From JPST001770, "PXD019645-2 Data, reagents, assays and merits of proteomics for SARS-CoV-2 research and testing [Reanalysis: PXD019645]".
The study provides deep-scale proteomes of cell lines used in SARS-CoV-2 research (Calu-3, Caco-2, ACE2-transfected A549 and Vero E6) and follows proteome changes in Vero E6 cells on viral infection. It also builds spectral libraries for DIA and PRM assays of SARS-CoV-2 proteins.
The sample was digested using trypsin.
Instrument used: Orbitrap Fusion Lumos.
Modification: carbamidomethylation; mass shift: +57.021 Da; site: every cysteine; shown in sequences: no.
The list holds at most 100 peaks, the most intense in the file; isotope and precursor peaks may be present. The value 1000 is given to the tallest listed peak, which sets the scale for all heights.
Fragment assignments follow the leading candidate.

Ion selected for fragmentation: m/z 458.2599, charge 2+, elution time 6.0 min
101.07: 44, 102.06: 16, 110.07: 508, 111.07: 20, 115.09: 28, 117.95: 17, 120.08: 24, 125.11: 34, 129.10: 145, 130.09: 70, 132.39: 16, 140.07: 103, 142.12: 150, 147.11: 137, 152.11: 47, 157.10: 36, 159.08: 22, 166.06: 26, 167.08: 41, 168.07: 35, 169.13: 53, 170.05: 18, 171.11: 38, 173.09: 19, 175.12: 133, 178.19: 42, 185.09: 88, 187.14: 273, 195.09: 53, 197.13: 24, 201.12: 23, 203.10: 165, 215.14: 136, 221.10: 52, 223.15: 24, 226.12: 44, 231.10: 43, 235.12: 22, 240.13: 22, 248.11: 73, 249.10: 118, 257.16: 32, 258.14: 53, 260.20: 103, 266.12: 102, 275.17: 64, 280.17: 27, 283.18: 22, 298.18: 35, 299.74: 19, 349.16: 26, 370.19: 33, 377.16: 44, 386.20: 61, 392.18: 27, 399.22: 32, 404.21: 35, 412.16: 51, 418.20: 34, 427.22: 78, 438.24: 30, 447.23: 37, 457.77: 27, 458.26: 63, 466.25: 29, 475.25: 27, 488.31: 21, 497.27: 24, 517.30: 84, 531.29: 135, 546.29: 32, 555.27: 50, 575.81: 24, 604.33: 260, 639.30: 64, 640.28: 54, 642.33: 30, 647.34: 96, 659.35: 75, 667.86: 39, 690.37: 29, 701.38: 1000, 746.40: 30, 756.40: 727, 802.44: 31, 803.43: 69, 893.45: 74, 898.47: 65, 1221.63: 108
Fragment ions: 101.07 (Imm-Q), 102.06 (Imm-E), 129.10 (y_1-H2O+), 130.09 (y_1-NH3+), 147.11 (y_1+), 187.14 (a_2+), 197.13 (b_2-H2O+), 215.14 (b_2+), 257.16 (y_2-H2O+), 258.14 (y_2-NH3+), 275.17 (y_2+), 280.17 (internal PSL-H2O), 298.18 (internal PSL), 386.20 (y_3-H2O+), 399.22 (b_4+), 404.21 (y_3+), 427.22 (internal PSLE), 517.30 (y_4+), 555.27 (internal PSLEQ), 604.33 (y_5+), 701.38 (y_6+), 802.44 (y_7+)
Candidate sequences:
- LTPSLEQK - high, 99%
PTMs: none | Elemental formula: C40H70N10O14 | Monoisotopic mass: 914.5073 Da | Share of listed intensity explained: 37% | Backbone bonds with an ion: 7 of 7 | Observed mass: 914.505 Da | Order taken from the database: none
Further peaks fit a co-eluting peptide: TEAGHLAGTVHPQLQDR/4 at m/z 458.24, with 175.12 (y_1+), 231.10 (b_2+), 418.20 (y_3+), 531.29 (y_4+), 659.35 (y_5+), 756.40 (y_6+), 1221.63 (y_11+)